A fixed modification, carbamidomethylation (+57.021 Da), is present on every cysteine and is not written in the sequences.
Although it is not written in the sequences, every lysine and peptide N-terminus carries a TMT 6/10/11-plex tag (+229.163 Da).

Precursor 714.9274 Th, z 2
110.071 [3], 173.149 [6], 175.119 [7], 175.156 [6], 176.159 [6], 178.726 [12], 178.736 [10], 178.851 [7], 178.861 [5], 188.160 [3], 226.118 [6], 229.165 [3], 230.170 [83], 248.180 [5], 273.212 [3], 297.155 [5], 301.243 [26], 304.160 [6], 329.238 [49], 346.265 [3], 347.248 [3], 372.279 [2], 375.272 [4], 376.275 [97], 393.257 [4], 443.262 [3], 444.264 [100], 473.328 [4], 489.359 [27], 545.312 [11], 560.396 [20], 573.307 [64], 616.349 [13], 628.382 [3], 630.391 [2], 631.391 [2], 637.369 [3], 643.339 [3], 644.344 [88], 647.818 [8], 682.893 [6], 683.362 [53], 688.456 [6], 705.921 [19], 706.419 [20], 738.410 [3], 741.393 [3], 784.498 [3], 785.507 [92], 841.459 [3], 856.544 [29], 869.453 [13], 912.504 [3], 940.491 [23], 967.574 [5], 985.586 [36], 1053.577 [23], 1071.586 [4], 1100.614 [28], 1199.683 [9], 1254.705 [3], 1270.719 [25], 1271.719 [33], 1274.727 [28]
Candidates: {"VDEAPQAIK": "99%"}
Monoisotopic mass: 1427.8390 Da
Precursor error: +0.9 ppm
Explained intensity: 75%
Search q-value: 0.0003
Peaks accounted for:
- int PQ, 226.118
- tag ion, 230.170
- int APQ, 297.155
- a1, 301.243
- b1, 329.238
- y1, 376.275
- y5^2+, 393.257
- b2, 444.264
- y2, 489.359
- a3, 545.312
- y3, 560.396
- b3, 573.307
- a4, 616.349
- b4, 644.344
- y4, 688.456
- precursor-H2O^2+, 705.921
- precursor-H2O^2+ 13C, 706.419
- b5, 741.393
- y5, 785.507
- a6, 841.459
- y6, 856.544
- b6, 869.453
- b7, 940.491
- y7-H2O, 967.574
- y7, 985.586
- b8, 1053.577
- y8, 1100.614

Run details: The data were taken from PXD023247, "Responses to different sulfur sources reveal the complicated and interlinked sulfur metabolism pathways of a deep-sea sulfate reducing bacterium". Taxonomy: Oceanidesulfovibrio marinus. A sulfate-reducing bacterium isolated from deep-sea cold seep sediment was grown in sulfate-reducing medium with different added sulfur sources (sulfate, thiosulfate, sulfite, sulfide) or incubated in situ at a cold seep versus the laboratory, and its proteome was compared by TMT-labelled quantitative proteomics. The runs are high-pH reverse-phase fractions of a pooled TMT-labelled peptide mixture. Conditions of this sample: run type: fraction series; strain: CS1; material: cells. Protease for the digest: trypsin. Acquisition details: instrument Q Exactive Plus, fragmentation HCD.